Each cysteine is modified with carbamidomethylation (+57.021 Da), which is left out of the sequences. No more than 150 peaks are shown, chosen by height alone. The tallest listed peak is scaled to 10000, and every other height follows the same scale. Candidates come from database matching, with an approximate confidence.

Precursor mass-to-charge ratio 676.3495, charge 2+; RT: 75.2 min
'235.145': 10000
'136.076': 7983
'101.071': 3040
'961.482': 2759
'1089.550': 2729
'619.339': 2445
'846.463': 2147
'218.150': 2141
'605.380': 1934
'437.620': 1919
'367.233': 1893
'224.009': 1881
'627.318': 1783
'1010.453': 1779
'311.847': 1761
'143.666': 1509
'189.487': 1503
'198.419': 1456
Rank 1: YVQDNISSQVAK, 0.90
Modifications: none | Chemical formula: C58H94N16O21 | Monoisotopic mass: 1350.6779 Da | Error: +4.8 ppm | Taxon: Physcomitrium patens | Order taken from the database: Y1-V2, N5-I6, S7-V10, A11-K12
Fragment assignments:
m/z 218.150: y2
m/z 619.339: y6
m/z 846.463: y8
m/z 961.482: y9
m/z 1089.550: y10
m/z 235.145: a2
m/z 101.071: imm Q
m/z 136.076: imm Y

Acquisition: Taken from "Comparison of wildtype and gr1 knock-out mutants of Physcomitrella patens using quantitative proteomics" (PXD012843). The sample was obtained from Physcomitrium patens. 15N metabolic labelling of protonema, mill homogenisation, SDS extraction, FASP tryptic digestion; nanoLC C18 50 cm gradient on Q Exactive Plus, positive mode, top-12 HCD data-dependent acquisition. Recorded for this sample: material: protonema; treatment: high light; time: 1 h; mixed genotypes: wild type background (plastid roGFP2 sensor line) and gr1 knockout. Proteins were proteolysed with trypsin. For these spectra the fragmentation method was HCD.